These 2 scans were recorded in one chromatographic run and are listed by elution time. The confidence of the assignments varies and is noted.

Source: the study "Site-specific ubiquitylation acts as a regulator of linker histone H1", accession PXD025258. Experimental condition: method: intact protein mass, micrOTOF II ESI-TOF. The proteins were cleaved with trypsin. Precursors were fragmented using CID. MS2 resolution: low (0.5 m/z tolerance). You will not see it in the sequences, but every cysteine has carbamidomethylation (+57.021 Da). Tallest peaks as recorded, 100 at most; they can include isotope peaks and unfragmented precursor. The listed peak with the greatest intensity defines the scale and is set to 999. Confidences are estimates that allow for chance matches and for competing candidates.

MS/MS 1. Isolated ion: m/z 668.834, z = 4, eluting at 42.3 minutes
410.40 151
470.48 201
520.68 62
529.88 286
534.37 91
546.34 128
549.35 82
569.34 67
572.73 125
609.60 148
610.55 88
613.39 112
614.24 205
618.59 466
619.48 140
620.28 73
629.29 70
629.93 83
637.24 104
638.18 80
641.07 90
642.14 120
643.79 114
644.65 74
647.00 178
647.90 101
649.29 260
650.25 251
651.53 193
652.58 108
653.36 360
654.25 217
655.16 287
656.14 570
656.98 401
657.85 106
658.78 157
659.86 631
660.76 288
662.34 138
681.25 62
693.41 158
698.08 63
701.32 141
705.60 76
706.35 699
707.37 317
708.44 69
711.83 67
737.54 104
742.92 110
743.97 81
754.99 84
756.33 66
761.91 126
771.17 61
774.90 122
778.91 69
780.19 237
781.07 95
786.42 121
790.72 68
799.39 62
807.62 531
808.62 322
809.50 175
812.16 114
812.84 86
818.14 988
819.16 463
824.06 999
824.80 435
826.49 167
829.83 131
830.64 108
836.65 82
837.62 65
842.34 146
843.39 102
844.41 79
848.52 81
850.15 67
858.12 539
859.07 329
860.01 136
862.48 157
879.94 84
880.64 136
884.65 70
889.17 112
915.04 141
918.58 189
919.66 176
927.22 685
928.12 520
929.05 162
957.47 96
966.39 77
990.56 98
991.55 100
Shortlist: no confident match

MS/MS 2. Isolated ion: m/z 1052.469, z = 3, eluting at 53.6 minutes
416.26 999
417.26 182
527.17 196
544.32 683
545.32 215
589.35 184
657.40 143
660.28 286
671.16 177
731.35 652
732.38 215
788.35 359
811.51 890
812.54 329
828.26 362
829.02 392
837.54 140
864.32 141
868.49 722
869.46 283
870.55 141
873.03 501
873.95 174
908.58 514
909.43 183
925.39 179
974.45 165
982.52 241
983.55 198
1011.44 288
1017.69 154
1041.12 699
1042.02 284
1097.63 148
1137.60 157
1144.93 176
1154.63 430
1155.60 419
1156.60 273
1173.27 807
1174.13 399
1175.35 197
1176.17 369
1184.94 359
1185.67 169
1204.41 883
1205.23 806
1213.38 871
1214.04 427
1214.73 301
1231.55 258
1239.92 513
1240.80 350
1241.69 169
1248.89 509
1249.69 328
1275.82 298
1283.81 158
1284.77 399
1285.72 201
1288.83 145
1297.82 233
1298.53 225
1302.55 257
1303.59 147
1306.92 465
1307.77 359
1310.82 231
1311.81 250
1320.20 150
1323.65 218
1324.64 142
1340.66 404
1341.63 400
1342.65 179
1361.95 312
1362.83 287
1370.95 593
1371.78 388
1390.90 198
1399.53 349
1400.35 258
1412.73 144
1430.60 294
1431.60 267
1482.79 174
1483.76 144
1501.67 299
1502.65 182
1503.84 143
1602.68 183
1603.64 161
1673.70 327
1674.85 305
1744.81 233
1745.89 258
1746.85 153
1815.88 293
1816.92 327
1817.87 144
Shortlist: no reliable match